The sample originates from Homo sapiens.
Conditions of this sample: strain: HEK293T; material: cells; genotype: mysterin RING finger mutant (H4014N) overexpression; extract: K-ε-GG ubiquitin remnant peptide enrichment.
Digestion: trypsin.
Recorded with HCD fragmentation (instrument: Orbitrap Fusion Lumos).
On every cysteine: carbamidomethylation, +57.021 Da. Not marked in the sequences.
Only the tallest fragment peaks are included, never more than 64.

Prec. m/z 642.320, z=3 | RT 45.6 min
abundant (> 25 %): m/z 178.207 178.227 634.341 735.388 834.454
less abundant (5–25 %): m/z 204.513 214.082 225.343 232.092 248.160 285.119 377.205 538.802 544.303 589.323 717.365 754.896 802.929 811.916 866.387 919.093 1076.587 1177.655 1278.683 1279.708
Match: SGSANTETTK[+114.0429]VTGSLETK
Probability: 0.99
Next best: -
PTMs: a diglycine remnant of ubiquitin on K10 | Intensity explained: 74% | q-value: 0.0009 | Source protein: Non-selective voltage-gated ion channel VDAC1 (VDAC1, P21796) | Protein positions: 44-61 | Organism: Homo sapiens | Specificity: one end was not made by the enzyme | Residues whose order the peaks leave open: S1-S3, T6-E7, G13-L15, T17-K18
Matched peaks:
248.160	y(2)
377.205	y(3)
634.341	y(6)
735.388	y(7)
834.454	y(8)
1076.587	y(9)
538.802	y(9)^2+
1177.655	y(10)
589.323	y(10)^2+
1278.683	y(11)
754.896	y(13)^2+
811.916	y(14)^2+
232.092	b(3)
717.365	y(7)-18
214.082	b(3)-18
285.119	b(4)-18